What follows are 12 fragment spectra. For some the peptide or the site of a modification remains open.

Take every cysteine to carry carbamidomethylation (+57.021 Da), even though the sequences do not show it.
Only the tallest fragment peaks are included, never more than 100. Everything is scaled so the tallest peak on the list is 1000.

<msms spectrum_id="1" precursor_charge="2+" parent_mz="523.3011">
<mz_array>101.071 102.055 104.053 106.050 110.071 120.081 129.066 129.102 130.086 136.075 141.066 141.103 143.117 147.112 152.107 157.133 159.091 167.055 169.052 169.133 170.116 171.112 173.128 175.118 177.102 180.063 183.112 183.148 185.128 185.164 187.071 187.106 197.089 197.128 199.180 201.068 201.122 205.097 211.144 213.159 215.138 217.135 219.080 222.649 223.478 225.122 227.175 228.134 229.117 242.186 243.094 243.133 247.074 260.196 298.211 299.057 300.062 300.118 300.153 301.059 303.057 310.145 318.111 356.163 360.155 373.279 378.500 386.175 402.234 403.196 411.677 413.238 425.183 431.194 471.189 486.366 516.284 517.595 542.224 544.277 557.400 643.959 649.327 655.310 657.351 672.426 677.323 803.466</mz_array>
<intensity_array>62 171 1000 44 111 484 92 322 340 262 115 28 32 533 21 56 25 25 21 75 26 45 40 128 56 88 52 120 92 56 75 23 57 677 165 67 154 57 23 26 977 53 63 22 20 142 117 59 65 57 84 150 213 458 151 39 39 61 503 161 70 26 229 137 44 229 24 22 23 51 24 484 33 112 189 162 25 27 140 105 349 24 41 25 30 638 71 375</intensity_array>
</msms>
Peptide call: ELMDALLIK (prob. 99%)
Theoretical neutral mass: 1044.5889 Da
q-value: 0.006
Observed mass: 1044.588 Da
Fragment matches:
| m/z | ion |
|---|---|
| 104.053 | immonium M |
| 215.138 | a2 |
| 672.426 | y6 |
| 147.112 | y1 |
| 300.153 | int DAL |
| 413.238 | int DALL |
| 260.196 | y2 |
| 803.466 | y7 |
| 557.400 | y5 |
| 130.086 | y1-17 |
| 129.102 | y1-18 |
| 373.279 | y3 |
| 318.111 | int MDA |
| 247.074 | int MD |
| 471.189 | b4-18 |
| 102.055 | a1 |
| 199.180 | int LL-28 |
| 486.366 | y4 |
| 298.211 | int ALL |
| 243.133 | b2 |
| 225.122 | b2-18 |
| 542.224 | b5-18 |
| 356.163 | b3-18 |
| 227.175 | int LL |
| 431.194 | int LMDA |
| 185.128 | int AL |
| 187.071 | int DA |
| 219.080 | int MD-28 |
| 242.186 | y2-18 |
| 157.133 | int AL-28 |
| 360.155 | int LMD |
| 655.310 | b6-18 |
| 402.234 | y7^2 |

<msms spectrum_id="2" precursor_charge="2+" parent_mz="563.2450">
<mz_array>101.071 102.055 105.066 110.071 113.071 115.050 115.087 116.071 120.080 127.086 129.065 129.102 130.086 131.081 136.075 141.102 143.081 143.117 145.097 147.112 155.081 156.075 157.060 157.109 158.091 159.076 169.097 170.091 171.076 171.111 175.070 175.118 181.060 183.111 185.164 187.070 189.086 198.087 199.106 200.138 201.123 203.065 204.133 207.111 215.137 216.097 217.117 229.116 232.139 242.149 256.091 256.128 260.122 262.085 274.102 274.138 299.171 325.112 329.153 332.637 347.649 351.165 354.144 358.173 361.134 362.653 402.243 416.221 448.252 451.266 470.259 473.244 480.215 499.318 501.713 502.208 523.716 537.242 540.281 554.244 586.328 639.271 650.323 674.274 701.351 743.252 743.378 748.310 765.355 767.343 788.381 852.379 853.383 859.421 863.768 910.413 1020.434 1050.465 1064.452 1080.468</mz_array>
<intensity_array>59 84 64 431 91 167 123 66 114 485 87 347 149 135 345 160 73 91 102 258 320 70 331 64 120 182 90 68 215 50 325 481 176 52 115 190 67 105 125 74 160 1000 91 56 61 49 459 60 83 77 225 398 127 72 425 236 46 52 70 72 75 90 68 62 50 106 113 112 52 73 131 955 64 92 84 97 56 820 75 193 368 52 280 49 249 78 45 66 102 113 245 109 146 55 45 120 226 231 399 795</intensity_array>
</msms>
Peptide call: SDASDLGGTM(ox)R (prob. 90%)
Theoretical neutral mass: 1124.4768 Da
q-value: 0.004
Observed mass: 1124.475 Da
Fragment matches:
| m/z | ion |
|---|---|
| 203.065 | b2 |
| 473.244 | y5-64 |
| 537.242 | y5 |
| 175.118 | y1 |
| 274.102 | b3 |
| 586.328 | y6-64 |
| 175.070 | a2 |
| 650.323 | y6 |
| 701.351 | y7-64 |
| 788.381 | y8-64 |
| 1020.434 | y10-18 |
| 256.091 | b3-18 |
| 554.244 | parent-18^2 |
| 260.122 | y5-18^2 |
| 158.091 | y1-17 |
| 416.221 | y4-64 |
| 852.379 | y8 |
| 198.087 | int GGT-18 |
| 765.355 | y7 |
| 157.109 | y1-18 |
| 480.215 | y4 |
| 859.421 | y9-64 |
| 361.134 | b4 |
| 216.097 | int GGT |

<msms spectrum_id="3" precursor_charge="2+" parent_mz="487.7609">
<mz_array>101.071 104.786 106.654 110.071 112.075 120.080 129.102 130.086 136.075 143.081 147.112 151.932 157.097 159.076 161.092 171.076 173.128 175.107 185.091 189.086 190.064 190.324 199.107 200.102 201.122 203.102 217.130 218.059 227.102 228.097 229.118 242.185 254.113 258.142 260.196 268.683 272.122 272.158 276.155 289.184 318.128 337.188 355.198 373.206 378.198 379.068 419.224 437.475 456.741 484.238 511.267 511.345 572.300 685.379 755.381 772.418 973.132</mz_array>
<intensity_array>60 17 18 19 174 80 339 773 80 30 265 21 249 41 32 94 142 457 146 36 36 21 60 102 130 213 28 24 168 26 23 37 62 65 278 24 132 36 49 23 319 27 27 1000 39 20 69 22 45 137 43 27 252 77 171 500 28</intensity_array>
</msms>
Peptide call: TTSLAQPEK (prob. 95%)
Theoretical neutral mass: 973.5080 Da
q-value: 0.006
Observed mass: 973.507 Da
Fragment matches:
| m/z | ion |
|---|---|
| 373.206 | y3 |
| 130.086 | y1-17 |
| 772.418 | y7 |
| 175.107 | a2 |
| 129.102 | y1-18 |
| 147.112 | y1 |
| 572.300 | y5 |
| 203.102 | b2 |
| 755.381 | y7-17 |
| 227.102 | int PE |
| 185.091 | b2-18 |
| 173.128 | int SL-28 |
| 484.238 | y4-17 |
| 272.122 | b3-18 |
| 201.122 | int SL |
| 200.102 | int AQ |
| 171.076 | int TS-18 |
| 685.379 | y6 |
| 258.142 | y2-18 |
| 199.107 | int PE-28 |
| 101.071 | immonium Q |
| 276.155 | y2 |
| 378.198 | y7-17^2 |
| 189.086 | int TS |
| 272.158 | int SLA |
| 161.092 | int TS-28 |
| 355.198 | y3-18 |

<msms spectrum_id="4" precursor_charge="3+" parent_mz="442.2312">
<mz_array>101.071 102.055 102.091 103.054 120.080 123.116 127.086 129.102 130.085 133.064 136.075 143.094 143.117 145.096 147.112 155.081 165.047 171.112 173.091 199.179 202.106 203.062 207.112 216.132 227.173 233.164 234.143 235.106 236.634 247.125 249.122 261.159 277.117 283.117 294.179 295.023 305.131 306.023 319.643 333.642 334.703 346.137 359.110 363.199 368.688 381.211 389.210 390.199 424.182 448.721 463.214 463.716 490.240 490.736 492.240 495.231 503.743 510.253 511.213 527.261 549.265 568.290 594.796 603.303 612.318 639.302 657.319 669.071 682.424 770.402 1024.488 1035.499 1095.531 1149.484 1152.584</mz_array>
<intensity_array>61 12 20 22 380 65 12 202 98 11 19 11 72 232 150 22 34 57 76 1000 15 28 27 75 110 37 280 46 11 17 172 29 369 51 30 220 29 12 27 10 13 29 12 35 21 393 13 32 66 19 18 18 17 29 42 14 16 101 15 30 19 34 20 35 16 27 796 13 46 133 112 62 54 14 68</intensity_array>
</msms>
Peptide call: TAKTM(ox)SQLDVSK (prob. 85%) or other (prob. 15%)
Theoretical neutral mass: 1323.6704 Da
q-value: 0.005
Observed mass: 1323.672 Da
Fragment matches:
| m/z | ion |
|---|---|
| 234.143 | y2 |
| 145.096 | a2 |
| 129.102 | y1-18 |
| 147.112 | y1 |
| 1024.488 | y9 |
| 130.085 | y1-17 |
| 173.091 | b2 |
| 216.132 | y2-18 |
| 1152.584 | y10 |
| 101.071 | immonium Q |
| 603.303 | y11-18^2 |
| 568.290 | y10-17^2 |
| 155.081 | b2-18 |
| 549.265 | b5 |
| 503.743 | y9-18^2 |
| 612.318 | y11^2 |

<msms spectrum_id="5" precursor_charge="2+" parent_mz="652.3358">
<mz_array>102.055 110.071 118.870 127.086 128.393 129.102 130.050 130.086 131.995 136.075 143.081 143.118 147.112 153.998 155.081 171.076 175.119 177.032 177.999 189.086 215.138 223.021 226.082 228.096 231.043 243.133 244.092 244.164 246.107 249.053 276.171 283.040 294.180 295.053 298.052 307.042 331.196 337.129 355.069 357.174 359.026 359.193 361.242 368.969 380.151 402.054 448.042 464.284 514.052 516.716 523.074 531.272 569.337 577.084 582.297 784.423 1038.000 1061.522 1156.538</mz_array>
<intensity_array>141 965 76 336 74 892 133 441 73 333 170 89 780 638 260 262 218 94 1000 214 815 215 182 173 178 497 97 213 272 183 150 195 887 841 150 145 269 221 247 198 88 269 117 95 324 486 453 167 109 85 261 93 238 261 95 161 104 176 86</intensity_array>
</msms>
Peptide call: IENYQSHATIK (prob. 70%) or other (prob. 30%)
Observed mass: 1302.657 Da
Fragment matches:
| m/z | ion |
|---|---|
| 110.071 | immonium H |
| 129.102 | y1-18 |
| 215.138 | a2 |
| 147.112 | y1 |
| 243.133 | b2 |
| 130.086 | y1-17 |
| 136.075 | immonium Y |
| 569.337 | y5 |
| 357.174 | b3 |
| 1061.522 | y9 |
| 784.423 | y7 |
| 276.171 | y5-18^2 |
| 102.055 | immonium E |
| 361.242 | y3 |
| 531.272 | y9^2 |

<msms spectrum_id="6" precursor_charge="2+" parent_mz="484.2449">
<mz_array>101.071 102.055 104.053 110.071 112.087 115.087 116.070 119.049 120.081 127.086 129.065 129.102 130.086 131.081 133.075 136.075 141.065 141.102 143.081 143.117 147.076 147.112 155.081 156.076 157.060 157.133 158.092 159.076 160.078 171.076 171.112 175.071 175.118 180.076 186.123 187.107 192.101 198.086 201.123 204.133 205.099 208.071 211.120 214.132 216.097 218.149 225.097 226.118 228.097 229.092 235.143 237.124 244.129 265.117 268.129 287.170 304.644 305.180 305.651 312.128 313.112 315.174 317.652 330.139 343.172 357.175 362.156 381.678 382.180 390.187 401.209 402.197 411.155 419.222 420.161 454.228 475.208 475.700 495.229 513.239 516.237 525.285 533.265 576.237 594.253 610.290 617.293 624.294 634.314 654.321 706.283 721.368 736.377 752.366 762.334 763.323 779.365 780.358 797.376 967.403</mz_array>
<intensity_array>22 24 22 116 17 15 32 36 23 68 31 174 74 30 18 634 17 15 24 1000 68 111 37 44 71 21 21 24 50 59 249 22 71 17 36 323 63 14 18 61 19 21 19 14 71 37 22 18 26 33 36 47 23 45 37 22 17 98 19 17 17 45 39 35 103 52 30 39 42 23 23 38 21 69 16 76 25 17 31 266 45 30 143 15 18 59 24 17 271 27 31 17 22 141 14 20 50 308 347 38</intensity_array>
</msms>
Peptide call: AVYTNNTGK (prob. 99%)
Theoretical neutral mass: 966.4771 Da
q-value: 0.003
Observed mass: 966.475 Da
Fragment matches:
| m/z | ion |
|---|---|
| 143.117 | a2 |
| 136.075 | immonium Y |
| 797.376 | y7 |
| 187.107 | y2-17 |
| 634.314 | y6 |
| 171.112 | b2 |
| 129.102 | y1-18 |
| 533.265 | y5 |
| 147.112 | y1 |
| 305.180 | y3 |
| 130.086 | y1-17 |
| 216.097 | int TN |
| 419.222 | y4 |
| 204.133 | y2 |
| 779.365 | y7-18 |
| 237.124 | int YT-28 |
| 265.117 | int YT |
| 516.237 | y5-17 |
| 402.197 | y4-17 |
| 186.123 | y2-18 |
| 330.139 | int TNN |
| 229.092 | int NN |
| 131.081 | int TG-28 |
| 159.076 | int TG |
| 401.209 | y4-18 |
| 390.187 | y7-18^2 |
| 287.170 | y3-18 |
| 141.065 | int TG-18 |
| 312.128 | int TNN-18 |
| 198.086 | int TN-18 |

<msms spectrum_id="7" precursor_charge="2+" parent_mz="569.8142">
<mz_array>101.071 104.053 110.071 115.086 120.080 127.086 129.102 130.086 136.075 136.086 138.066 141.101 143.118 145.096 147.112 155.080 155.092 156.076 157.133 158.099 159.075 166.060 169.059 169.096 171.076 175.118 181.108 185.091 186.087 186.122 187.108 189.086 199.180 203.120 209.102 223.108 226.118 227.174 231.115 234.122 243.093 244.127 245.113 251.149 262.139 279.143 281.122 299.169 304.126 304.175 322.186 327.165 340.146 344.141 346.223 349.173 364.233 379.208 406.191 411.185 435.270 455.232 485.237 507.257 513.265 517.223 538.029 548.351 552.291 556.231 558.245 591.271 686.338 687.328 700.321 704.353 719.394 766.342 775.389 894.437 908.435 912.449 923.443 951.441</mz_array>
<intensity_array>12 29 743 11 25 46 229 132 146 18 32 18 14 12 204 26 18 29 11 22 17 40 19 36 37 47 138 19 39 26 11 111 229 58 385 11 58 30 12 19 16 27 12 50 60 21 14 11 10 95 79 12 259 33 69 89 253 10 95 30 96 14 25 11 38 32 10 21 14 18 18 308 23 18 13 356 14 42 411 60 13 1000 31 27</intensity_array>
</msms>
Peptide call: LIHAIGQGSDK (prob. 99%)
Theoretical neutral mass: 1137.6142 Da
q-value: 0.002
Observed mass: 1137.614 Da
Fragment matches:
| m/z | ion |
|---|---|
| 912.449 | y9 |
| 110.071 | immonium H |
| 775.389 | y8 |
| 209.102 | int HA |
| 704.353 | y7 |
| 591.271 | y6 |
| 364.233 | b3 |
| 199.180 | a2 |
| 129.102 | y1-18 |
| 147.112 | y1 |
| 181.108 | int HA-28 |
| 130.086 | y1-17 |
| 435.270 | b4 |
| 406.191 | y4 |
| 349.173 | y3 |
| 322.186 | int IHA |
| 346.223 | b3-18 |
| 262.139 | y2 |
| 894.437 | y9-18 |
| 251.149 | int IH |
| 186.087 | int GQ |
| 513.265 | y10^2 |
| 517.223 | y5-17 |
| 227.174 | b2 |
| 244.127 | y2-18 |
| 686.338 | y7-18 |
| 548.351 | b5 |
| 687.328 | y7-17 |
| 245.113 | y2-17 |
| 101.071 | immonium Q |
| 299.169 | int IGQ |
| 379.208 | int HAIG |

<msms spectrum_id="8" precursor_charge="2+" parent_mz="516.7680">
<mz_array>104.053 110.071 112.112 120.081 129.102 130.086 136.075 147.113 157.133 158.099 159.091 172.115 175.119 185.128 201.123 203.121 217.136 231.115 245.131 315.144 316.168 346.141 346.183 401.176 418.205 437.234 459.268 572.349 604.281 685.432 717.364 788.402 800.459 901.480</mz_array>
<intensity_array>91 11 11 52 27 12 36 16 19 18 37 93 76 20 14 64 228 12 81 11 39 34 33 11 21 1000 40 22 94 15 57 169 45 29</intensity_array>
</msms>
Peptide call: MLALWQDR (prob. 98%)
Theoretical neutral mass: 1031.5222 Da
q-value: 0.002
Observed mass: 1031.521 Da
Fragment matches:
| m/z | ion |
|---|---|
| 217.136 | a2 |
| 788.402 | y6 |
| 604.281 | y4 |
| 104.053 | immonium M |
| 245.131 | b2 |
| 175.119 | y1 |
| 717.364 | y5 |
| 316.168 | b3 |
| 159.091 | immonium W |
| 901.480 | y7 |
| 418.205 | y3 |
| 401.176 | y3-17 |

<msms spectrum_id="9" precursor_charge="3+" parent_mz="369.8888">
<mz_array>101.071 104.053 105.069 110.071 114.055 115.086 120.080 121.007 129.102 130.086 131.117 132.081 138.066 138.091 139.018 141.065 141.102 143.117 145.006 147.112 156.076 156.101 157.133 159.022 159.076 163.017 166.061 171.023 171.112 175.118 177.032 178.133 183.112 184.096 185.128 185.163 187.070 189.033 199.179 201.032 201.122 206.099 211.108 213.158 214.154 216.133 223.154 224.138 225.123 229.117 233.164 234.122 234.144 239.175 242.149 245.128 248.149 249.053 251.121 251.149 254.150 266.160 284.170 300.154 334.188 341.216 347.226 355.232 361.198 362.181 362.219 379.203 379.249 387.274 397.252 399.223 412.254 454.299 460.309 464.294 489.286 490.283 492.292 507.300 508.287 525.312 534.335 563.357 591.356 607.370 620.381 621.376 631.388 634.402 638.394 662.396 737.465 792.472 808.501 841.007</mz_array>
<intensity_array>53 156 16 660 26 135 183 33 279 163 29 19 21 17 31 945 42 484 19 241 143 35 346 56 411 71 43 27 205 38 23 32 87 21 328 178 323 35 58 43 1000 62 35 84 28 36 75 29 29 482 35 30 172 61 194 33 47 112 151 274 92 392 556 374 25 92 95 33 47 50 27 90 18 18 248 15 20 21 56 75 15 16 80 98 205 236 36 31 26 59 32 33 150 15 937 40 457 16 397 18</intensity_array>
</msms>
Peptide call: ADLAVLQLHK (prob. 99%)
Theoretical neutral mass: 1106.6448 Da
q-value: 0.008
Observed mass: 1106.645 Da
Fragment matches:
| m/z | ion |
|---|---|
| 638.394 | y5 |
| 110.071 | immonium H |
| 284.170 | y2 |
| 737.465 | y6 |
| 159.076 | a2 |
| 808.501 | y7 |
| 266.160 | y2-18 |
| 300.154 | b3 |
| 187.070 | b2 |
| 129.102 | y1-18 |
| 397.252 | y3 |
| 147.112 | y1 |
| 525.312 | y4 |
| 508.287 | y4-17 |
| 130.086 | y1-17 |
| 507.300 | y4-18 |
| 341.216 | int VLQ |
| 492.292 | int LQLH |
| 101.071 | immonium Q |
| 355.232 | int LQL |
| 454.299 | int VLQL |
| 412.254 | int AVLQ |
| 399.223 | int DLAV |

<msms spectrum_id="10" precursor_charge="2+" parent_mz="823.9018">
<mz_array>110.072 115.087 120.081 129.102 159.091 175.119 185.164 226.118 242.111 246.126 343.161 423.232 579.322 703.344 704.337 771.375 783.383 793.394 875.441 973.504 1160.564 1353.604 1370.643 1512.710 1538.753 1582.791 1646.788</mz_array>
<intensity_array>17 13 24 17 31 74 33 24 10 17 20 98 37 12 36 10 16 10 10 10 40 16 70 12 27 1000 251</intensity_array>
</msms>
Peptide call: unidentified
Observed mass: 1645.789 Da

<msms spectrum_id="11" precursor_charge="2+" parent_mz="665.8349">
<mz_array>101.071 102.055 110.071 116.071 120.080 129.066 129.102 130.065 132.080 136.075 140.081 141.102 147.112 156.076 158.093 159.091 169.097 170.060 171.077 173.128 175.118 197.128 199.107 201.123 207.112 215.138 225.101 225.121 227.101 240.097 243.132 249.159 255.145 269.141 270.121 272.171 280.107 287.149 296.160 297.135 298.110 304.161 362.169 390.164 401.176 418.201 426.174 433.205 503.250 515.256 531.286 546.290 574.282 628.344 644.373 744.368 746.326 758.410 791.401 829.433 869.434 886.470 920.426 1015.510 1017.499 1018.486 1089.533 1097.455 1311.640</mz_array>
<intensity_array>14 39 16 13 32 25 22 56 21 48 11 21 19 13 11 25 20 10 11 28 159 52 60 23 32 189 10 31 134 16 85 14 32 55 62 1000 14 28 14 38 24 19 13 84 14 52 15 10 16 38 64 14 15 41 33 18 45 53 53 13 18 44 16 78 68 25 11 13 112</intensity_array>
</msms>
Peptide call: EIAPEYLAGDPR (prob. 95%)
Theoretical neutral mass: 1329.6565 Da
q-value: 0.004
Observed mass: 1329.655 Da
Fragment matches:
| m/z | ion |
|---|---|
| 272.171 | y2 |
| 215.138 | a2 |
| 175.118 | y1 |
| 227.101 | int PE |
| 243.132 | b2 |
| 390.164 | int PEY |
| 1017.499 | y9 |
| 199.107 | int PE-28 |
| 791.401 | y7 |
| 136.075 | immonium Y |
| 628.344 | y6 |
| 102.055 | a1 |
| 515.256 | y5 |
| 255.145 | y2-17 |
| 225.121 | b2-18 |
| 129.066 | int AG |
| 141.102 | int AP-28 |
| 169.097 | int AP |
| 869.434 | b8-18 |
| 503.250 | int PEYL |
| 574.282 | int PEYLA |
| 101.071 | int AG-28 |
| 296.160 | b3-18 |
| 158.093 | y1-17 |

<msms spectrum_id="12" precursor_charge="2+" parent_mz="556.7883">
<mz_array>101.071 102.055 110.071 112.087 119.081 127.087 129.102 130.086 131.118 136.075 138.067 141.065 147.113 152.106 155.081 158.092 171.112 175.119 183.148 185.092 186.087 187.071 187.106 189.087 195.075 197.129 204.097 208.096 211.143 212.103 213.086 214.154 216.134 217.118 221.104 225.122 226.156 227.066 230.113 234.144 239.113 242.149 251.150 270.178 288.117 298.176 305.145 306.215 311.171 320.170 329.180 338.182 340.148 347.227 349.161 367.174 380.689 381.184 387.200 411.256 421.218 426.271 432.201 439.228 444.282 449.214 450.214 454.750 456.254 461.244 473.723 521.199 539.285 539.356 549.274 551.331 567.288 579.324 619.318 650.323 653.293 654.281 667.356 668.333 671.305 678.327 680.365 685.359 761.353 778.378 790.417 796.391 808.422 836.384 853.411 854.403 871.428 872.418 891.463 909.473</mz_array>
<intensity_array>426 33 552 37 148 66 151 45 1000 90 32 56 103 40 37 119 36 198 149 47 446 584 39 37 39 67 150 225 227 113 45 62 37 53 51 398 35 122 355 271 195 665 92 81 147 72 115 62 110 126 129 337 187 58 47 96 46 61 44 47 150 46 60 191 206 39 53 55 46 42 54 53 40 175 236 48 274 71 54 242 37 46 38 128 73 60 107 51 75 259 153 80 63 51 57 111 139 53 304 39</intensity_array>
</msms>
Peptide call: LQSLHTQTQG (prob. 95%)
Theoretical neutral mass: 1111.5622 Da
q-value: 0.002
Observed mass: 1111.562 Da
Fragment matches:
| m/z | ion |
|---|---|
| 242.149 | b2 |
| 187.071 | y2-17 |
| 110.071 | immonium H |
| 186.087 | y2-18 |
| 101.071 | immonium Q |
| 225.122 | b2-17 |
| 338.182 | int SLH |
| 891.463 | b8-18 |
| 439.228 | int SLHT |
| 790.417 | b7-18 |
| 204.097 | y2 |
| 288.117 | y3-17 |
| 871.428 | y8 |
| 329.180 | b3 |
| 320.170 | int SLH-18 |
| 305.145 | y3 |
| 854.403 | y8-17 |
| 311.171 | b3-18 |
| 680.365 | b6 |
| 367.174 | int HTQ |
| 671.305 | y6 |
| 579.324 | b5 |
| 808.422 | b7 |
| 214.154 | a2 |
| 853.411 | y8-18 |
| 551.331 | a5 |
| 349.161 | int HTQ-18 |
| 654.281 | y6-17 |
| 909.473 | b8 |
| 653.293 | y6-18 |

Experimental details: Protease: trypsin. Source instrument: Q Exactive. Processing: isotope clusters collapsed and converted to charge 1; other peaks left as measured.